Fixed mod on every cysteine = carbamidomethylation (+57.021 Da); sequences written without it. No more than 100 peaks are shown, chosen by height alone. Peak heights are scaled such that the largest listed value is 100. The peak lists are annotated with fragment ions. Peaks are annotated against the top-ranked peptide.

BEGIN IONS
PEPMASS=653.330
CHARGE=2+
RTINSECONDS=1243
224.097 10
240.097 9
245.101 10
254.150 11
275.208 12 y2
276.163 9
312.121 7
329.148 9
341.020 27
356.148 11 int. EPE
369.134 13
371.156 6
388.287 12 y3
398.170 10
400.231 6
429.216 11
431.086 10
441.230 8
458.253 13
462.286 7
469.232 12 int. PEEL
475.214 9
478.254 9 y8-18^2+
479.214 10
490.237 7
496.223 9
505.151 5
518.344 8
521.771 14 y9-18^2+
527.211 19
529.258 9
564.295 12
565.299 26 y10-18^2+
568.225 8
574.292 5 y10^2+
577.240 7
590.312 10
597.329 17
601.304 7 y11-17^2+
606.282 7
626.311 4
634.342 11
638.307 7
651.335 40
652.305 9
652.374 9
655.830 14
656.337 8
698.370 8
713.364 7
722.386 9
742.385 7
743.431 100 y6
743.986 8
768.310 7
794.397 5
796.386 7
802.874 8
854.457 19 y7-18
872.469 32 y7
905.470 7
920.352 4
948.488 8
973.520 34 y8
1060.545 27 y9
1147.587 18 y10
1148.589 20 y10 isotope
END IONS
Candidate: SASSTEPEELKK
Reliability: 99%
Could also be: none in contention
Modifications: none
Chemical formula: C54H92N14O23
Calculated monoisotopic mass: 1304.6460 Da
Share of listed intensity explained: 42%
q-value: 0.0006
Termini: one end was not made by the enzyme
Order not fixed by the main ion series: S1-A2, P7-E9

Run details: This one is from Arabidopsis thaliana. Enzyme: trypsin. Instrument for these spectra: maXis.